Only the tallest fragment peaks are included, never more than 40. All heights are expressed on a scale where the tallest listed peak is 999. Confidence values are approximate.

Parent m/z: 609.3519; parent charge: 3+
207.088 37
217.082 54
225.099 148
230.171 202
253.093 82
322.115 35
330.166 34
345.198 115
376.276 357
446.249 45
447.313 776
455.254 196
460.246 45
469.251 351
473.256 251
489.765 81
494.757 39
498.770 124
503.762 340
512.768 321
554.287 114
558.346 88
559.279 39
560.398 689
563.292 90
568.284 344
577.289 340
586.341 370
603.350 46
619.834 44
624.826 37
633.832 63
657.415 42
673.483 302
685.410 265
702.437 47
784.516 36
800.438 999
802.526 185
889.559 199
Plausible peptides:
1) (tmt)-DQLVDHSEIIAK(tmt) (confident)
Modified residues: a TMT 6/10/11-plex tag on the N-terminus and a TMT 6/10/11-plex tag on K12 | Chemical formula: C75[13C]8H138N18[15N]2O25 | Theoretical neutral mass: 1825.0351 Da | Intensity explained: 89% | Backbone bonds with an ion: 11 of 11 | Source protein: Ankyrin 2, isoform U (Ank2, M9MRX4) | Measured neutral mass: 1825.034 Da
Labelled peaks:
207.088 37 internal-HS-H2O
217.082 54 internal-SE
225.099 148 internal-HS
230.171 202 tag ion
253.093 82 internal-DH
322.115 35 ?
330.166 34 internal-SEI
345.198 115 b1
376.276 357 y1
446.249 45 ?
447.313 776 y2
455.254 196 ?
460.246 45 b6-H2O²⁺
469.251 351 b6²⁺
473.256 251 b2
489.765 81 ?
494.757 39 ?
498.770 124 ?
503.762 340 b7-H2O²⁺
512.768 321 b7²⁺
554.287 114 ?
558.346 88 a3
559.279 39 ?
560.398 689 y3
563.292 90 ?
568.284 344 b8-H2O²⁺
577.289 340 b8²⁺
586.341 370 b3
603.350 46 p-H2O³⁺
619.834 44 ?
624.826 37 b9-H2O²⁺
633.832 63 b9²⁺
657.415 42 a4
673.483 302 y4
685.410 265 b4
702.437 47 ?
784.516 36 y5-H2O
800.438 999 b5
802.526 185 y5
889.559 199 y6

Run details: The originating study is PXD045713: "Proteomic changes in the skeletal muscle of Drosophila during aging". Taxon: Drosophila melanogaster. Recorded for this sample: run type: fraction series; strain: w1118; material: thorax (skeletal muscle), male; mixed conditions: age 1 week and 8 weeks; fraction: 9. Proteolysis was carried out with trypsin. Peptides were fragmented with HCD and the spectra were recorded on Orbitrap Fusion.